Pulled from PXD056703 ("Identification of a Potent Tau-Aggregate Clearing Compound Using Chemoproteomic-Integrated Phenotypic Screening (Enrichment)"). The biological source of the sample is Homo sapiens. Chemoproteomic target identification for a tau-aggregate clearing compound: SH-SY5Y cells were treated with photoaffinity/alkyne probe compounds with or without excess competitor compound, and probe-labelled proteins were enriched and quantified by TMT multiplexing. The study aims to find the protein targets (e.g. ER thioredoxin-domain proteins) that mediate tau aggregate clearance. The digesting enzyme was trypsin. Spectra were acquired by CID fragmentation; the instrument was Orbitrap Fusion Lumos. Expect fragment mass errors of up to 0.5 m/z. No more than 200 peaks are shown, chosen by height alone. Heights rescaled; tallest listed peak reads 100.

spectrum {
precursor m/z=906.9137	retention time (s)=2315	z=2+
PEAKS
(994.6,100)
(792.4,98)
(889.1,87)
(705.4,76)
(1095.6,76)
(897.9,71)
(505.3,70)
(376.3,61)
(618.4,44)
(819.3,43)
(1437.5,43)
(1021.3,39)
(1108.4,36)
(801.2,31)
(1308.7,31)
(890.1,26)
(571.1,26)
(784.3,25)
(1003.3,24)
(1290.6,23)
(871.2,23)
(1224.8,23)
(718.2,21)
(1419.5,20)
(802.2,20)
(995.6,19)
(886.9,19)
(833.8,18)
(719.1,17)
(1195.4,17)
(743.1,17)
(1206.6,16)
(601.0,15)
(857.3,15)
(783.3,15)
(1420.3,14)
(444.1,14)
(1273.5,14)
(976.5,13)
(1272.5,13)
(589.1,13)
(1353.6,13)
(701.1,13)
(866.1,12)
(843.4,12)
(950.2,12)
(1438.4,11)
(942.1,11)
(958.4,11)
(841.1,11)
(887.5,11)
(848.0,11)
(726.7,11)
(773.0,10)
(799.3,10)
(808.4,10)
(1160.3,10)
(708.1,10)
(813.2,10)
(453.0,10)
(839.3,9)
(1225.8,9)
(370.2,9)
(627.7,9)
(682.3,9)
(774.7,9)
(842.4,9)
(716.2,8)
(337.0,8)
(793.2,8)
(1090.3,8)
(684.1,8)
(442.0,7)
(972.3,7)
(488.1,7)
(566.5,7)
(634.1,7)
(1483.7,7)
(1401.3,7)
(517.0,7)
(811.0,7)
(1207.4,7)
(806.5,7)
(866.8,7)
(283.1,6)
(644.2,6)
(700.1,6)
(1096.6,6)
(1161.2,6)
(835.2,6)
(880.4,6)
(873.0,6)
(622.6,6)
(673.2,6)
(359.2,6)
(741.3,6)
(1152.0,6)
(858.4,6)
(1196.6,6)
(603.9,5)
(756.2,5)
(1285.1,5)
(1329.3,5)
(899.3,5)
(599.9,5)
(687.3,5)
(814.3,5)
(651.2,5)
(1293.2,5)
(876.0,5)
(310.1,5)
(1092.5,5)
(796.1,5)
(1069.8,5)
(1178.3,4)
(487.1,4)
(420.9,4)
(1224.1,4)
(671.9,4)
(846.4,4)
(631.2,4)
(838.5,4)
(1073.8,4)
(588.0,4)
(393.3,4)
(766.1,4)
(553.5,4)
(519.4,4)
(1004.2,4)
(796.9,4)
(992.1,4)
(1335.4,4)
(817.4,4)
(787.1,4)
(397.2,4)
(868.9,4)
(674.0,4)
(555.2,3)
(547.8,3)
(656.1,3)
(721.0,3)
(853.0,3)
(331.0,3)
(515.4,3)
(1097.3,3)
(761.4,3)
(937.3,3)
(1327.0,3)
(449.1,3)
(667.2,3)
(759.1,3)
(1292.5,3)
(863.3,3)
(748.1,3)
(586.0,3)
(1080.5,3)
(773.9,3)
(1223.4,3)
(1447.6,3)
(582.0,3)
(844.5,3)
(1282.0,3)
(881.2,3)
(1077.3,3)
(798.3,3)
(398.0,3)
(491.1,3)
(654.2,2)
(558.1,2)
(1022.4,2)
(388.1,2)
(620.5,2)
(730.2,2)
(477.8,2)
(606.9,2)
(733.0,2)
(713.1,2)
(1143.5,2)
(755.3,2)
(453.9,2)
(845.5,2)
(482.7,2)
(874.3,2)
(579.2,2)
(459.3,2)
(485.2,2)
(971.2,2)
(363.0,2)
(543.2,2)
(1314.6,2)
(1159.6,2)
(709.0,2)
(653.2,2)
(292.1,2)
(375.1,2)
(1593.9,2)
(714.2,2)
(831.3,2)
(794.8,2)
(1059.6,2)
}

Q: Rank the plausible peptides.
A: SNEEEETSDSSLEK(+229.16)
Confidence: almost certain, 99%
Alternatives: none

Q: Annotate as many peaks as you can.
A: y1 at 376.3, y2 at 505.3, b5-H2O at 571.1, b5 at 589.1, y3 at 618.4, b6-NH3 at 701.1, y4 at 705.4, b6 at 718.2, y5 at 792.4, y5 isotope at 793.2, b7-H2O at 801.2, b7-H2O isotope at 802.2, b7 at 819.3, prec-H2O++ at 897.9, y7-H2O at 976.5, y7 at 994.6, y7 isotope at 995.6, b9-H2O at 1003.3, b9-H2O isotope at 1004.2, b9 at 1021.3, b9 isotope at 1022.4, y8 at 1095.6, y8 isotope at 1096.6, b10 at 1108.4, b11 at 1195.4, b11 isotope at 1196.6, y9-H2O at 1206.6, y9-H2O isotope at 1207.4, b12 at 1308.7, y10 at 1353.6, b13-H2O at 1419.5, b13 at 1437.5, b13 isotope at 1438.4